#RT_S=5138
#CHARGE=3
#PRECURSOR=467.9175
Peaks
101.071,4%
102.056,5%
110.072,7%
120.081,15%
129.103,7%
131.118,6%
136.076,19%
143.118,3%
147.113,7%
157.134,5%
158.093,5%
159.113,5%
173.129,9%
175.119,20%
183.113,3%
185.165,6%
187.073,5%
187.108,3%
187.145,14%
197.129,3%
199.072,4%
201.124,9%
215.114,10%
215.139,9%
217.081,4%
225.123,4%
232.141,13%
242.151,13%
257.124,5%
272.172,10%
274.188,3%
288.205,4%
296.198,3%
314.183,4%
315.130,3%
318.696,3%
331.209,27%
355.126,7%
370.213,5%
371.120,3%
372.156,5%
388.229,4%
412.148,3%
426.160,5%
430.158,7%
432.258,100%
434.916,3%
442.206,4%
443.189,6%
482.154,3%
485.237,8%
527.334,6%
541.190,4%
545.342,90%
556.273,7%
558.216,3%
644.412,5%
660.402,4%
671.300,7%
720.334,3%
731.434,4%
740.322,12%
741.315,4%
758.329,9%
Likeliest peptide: IQQDADSVITVGR
Est. probability: 99%
Modified residues: none
Calculated mass: 1400.7260 Da
Precursor mass error: +3.4 ppm
Cleavages seen: 11 of 12
Protein match: Golgi resident protein GCP60 (ACBD3, Q9H3P7)
Location: 387-399
Precursor neutral mass: 1400.731 Da
Order taken from the database: I1-Q2
What each peak is:
175.119	y1
232.141	y2
331.209	y3
432.258	y4
545.342	y5
644.412	y6
242.151	b2
370.213	b3
485.237	b4
556.273	b5
671.300	b6
758.329	b7
158.093	y1-NH3
215.114	y2-NH3
314.183	y3-NH3
527.334	y5-H2O
225.123	b2-NH3
740.322	b7-H2O
159.113	int SV-CO
173.129	int TV-CO
183.113	int TV-H2O
187.073	int DA
187.108	int SV
187.145	int IT-CO
197.129	int IT-H2O
201.124	int TV
215.139	int IT
257.124	int QQ
315.130	int QDA
430.158	int QDAD
443.189	int QQDA
101.071	immonium Q

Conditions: Taxon: Homo sapiens. The digesting enzyme was trypsin. Fragmentation was done with HCD.